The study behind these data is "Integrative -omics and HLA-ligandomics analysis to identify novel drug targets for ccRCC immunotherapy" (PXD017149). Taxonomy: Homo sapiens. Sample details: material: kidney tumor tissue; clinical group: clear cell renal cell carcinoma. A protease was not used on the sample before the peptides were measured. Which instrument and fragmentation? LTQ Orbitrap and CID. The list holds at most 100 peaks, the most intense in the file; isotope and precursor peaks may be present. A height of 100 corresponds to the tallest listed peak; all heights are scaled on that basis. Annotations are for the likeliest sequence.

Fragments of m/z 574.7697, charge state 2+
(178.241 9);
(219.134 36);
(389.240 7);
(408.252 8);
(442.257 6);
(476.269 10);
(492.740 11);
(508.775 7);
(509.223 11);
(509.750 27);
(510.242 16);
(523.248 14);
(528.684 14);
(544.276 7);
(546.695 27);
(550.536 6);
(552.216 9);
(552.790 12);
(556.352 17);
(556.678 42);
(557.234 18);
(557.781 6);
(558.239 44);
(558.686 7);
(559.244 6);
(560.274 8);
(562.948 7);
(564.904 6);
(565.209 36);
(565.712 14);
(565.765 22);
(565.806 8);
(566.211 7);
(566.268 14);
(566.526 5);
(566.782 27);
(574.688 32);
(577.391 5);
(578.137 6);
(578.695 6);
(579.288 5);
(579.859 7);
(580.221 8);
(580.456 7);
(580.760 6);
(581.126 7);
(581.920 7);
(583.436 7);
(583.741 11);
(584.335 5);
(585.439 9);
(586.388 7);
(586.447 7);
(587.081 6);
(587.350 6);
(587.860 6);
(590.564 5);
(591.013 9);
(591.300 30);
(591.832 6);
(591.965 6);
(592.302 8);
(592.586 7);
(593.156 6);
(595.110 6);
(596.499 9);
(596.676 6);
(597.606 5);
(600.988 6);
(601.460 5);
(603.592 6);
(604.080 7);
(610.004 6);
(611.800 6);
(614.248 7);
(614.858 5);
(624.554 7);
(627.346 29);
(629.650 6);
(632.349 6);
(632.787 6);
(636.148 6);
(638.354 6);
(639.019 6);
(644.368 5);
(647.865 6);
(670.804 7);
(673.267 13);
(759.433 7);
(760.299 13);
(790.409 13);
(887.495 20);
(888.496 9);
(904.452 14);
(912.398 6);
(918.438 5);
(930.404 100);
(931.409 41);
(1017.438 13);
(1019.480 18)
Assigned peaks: y2 +SL 219.134; y4 +GI 389.240; y5 +S 476.269; y6 +D 591.300; y9 +PTE 918.438; b5 558.239; b6 +D 673.267; b7 +S 760.299; b9 +GI 930.404; b10 +S 1017.438; b9-H2O 912.398; p-H2O²⁺ 565.765; b5 isotope 559.244; p-H2O²⁺ isotope 566.268; y6 isotope 592.302; b9 isotope 931.409
Match: TEPTEDSGISL (confidence 0.99)
Formula: C47H77N11O22 | Theoretical neutral mass: 1147.5245 Da | Mass error: +0.3 ppm | Bond coverage: 6 of 10 | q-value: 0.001 | Protein match: General transcription factor II-I (GTF2I, P78347) | Residues: 222-232 | Order taken from the database: T1-E2, P3-E5, G8-I9